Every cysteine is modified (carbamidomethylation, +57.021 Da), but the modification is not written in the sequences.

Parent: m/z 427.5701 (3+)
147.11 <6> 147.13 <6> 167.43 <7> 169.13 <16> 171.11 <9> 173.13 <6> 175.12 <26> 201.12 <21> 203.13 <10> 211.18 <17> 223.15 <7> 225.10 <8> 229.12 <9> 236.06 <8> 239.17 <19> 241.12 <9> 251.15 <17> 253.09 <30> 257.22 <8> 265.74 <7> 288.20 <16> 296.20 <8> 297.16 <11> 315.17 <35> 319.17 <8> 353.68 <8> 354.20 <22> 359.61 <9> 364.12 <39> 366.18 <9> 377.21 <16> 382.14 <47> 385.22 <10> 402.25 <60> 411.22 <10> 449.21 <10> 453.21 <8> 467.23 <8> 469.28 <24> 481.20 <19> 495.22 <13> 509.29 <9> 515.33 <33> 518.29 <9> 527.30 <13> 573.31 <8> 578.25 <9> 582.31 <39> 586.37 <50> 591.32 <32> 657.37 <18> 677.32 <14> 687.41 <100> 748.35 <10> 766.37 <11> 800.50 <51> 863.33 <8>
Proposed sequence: VEDHLTALNLR (secure, 99%)
Mods: none
Formula: C55H93N17O18
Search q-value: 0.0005
Precursor neutral mass: 1279.688 Da
Peaks accounted for:
175.12	y1
201.12	a2
223.15	int(HL-CO)
225.10	int(DH-CO)
229.12	b2
251.15	int(HL)
253.09	int(DH)
288.20	y2
364.12	int(EDH-H2O)
366.18	int(DHL)
382.14	int(EDH)
385.22	y3-NH3
402.25	y3
453.21	a4
469.28	y8++
481.20	b4
495.22	int(EDHL)
515.33	y4
582.31	y10-H2O++
586.37	y5
591.32	y10++
677.32	b6-H2O
687.41	y6
748.35	b7-H2O
766.37	b7
800.50	y7

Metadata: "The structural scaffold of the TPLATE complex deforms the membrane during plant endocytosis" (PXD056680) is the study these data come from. This sample is of Arabidopsis thaliana origin. Protein cleavage by trypsin.